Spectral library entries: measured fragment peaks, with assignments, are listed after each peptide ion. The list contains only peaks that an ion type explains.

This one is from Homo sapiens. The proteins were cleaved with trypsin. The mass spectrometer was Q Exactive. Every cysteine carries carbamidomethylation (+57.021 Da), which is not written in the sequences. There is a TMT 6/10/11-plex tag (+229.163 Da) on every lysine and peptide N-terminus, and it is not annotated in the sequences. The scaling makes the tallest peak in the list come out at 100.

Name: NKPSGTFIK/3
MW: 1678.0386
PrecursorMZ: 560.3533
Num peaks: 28
120.0811 8 immonium F
230.1701 100 cleaved tag
316.2184 7 a1
344.2126 22 b1
376.2757 43 y1
489.3596 21 y2
636.4280 12 y3
673.4766 48 a2
701.4709 32 b2
737.4758 6 y4
770.5271 2 a3
794.4987 9 y5
857.5598 7 a4
881.5305 9 y6
885.5571 7 b4
914.5831 3 a5
942.5768 9 b5
960.5717 3 y7-H2O
978.5820 37 y7
1015.6292 19 a6
1025.6123 3 b6-H2O
1043.6240 28 b6
1162.6996 24 a7
1172.6855 3 b7-H2O
1190.6954 24 b7
1275.7808 5 a8
1303.7777 8 b8
1335.8431 8 y8
Est. probability: 99%